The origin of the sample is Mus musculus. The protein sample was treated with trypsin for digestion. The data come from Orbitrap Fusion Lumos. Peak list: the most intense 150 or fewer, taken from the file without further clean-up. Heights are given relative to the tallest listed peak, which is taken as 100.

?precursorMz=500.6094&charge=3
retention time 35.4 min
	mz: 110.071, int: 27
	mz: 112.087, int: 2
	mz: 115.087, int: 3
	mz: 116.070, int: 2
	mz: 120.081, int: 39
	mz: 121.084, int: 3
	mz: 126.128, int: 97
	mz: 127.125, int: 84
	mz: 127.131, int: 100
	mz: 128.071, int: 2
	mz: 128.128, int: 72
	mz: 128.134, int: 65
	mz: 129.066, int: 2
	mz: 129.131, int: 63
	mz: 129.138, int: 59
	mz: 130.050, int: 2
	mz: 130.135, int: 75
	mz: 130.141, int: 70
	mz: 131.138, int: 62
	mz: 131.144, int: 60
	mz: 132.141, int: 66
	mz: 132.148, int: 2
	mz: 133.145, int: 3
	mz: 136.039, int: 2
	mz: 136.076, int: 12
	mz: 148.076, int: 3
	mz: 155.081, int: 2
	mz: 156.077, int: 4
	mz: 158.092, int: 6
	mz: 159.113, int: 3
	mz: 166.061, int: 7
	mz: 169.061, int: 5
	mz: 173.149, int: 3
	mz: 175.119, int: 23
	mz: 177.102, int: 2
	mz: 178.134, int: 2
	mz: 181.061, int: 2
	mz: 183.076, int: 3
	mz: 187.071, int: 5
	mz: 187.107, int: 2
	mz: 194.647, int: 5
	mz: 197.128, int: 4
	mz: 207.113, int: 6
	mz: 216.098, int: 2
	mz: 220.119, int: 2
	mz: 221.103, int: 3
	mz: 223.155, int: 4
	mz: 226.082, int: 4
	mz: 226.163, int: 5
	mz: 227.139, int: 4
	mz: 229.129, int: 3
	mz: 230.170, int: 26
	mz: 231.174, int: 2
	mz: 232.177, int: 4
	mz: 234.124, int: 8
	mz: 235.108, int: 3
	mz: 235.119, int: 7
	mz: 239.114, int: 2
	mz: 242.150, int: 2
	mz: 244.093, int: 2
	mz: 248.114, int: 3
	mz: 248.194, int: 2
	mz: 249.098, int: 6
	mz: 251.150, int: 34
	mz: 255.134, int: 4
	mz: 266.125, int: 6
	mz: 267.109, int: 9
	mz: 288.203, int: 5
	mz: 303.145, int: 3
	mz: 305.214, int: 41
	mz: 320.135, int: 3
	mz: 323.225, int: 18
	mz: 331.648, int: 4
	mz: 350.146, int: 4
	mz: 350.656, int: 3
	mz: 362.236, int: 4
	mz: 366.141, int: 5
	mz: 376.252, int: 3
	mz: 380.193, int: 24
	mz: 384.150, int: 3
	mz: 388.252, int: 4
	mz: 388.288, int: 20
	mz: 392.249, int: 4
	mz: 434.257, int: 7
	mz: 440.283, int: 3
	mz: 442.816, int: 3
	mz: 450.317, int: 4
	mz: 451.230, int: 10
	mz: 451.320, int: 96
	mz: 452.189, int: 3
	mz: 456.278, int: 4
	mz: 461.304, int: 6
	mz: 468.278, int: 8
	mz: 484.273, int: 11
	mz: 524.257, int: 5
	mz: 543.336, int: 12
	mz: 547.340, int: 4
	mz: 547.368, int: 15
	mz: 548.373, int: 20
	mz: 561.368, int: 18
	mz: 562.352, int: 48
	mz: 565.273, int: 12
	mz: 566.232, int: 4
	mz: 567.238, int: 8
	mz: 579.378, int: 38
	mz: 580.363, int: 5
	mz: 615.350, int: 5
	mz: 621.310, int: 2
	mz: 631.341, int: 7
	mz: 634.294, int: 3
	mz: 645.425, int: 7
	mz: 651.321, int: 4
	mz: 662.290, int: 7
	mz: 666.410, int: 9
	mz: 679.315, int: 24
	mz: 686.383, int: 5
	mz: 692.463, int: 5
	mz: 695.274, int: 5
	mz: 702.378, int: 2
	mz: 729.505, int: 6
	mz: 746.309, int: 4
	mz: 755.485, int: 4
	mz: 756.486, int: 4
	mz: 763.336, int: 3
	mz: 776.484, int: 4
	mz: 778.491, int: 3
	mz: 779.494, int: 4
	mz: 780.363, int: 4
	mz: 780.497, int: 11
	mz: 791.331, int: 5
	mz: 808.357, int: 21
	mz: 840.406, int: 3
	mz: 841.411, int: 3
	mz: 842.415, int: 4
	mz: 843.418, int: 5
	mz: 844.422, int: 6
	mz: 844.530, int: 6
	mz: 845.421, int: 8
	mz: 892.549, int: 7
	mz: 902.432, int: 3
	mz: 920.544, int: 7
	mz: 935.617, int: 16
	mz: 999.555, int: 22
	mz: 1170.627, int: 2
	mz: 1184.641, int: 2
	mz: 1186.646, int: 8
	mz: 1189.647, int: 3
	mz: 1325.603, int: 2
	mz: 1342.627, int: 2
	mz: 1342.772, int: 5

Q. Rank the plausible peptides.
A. LHEANNELQK[TMTpro]
ID confidence: 99%

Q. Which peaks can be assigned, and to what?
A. 127.131 reporter ion, 126.128 reporter ion, 451.320 y1, 127.125 reporter ion, 130.135 reporter ion, 128.128 reporter ion, 130.141 reporter ion, 132.141 reporter ion, 128.134 reporter ion, 129.131 reporter ion, 131.138 reporter ion, 131.144 reporter ion, 129.138 reporter ion, 562.352 y2-NH3, 305.214 cleaved tag, 579.378 y2, 251.150 b2, 110.071 immonium H, 380.193 b3, 679.315 b6, 808.357 b7, 561.368 y2-H2O, 565.273 b5, 451.230 b4, 468.278 y5++, 662.290 b6-NH3, 791.331 b7-NH3, 692.463 y3, 226.163 y1++, 331.648 b6-NH3++, 223.155 a2, 651.321 a6, 780.363 a7, 452.189 internal-HEAN, 133.145 reporter ion, 132.148 reporter ion

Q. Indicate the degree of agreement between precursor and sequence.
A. The mass error is -0.1 ppm, as the calculated m/z is 500.6094.

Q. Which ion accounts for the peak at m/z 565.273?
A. m/z 565.273 is identified as b5, representing the first 5 residues (LHEAN), charge 1+.

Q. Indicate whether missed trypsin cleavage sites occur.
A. No site was missed.

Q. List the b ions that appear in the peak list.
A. b2, b3, b4, b5, b6 and b7.